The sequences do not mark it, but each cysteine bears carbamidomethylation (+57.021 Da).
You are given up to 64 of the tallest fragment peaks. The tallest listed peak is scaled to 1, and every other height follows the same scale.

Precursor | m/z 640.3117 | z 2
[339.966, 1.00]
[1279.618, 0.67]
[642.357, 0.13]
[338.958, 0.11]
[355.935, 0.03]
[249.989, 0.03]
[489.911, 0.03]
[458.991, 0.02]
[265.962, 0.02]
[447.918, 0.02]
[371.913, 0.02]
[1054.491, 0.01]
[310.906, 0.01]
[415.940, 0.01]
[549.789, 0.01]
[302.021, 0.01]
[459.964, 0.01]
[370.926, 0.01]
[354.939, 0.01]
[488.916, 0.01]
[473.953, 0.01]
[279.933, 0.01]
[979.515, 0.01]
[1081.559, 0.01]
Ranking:
1) VGAGSEVEM(ox)KEK (prob. 0.60)
Precursor neutral mass: 1278.609 Da
Interpreted peaks: parent at 1279.618

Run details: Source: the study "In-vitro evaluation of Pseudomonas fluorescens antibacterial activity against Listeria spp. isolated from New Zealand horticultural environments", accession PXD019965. This one is from Pseudomonas fluorescens. Conditions of this sample: material: cells; medium: BHI broth; time: 24 h growth; extract: whole-cell lysate, tryptic digest. The proteins were cleaved with trypsin. The instrument in this experiment was TripleTOF 6600.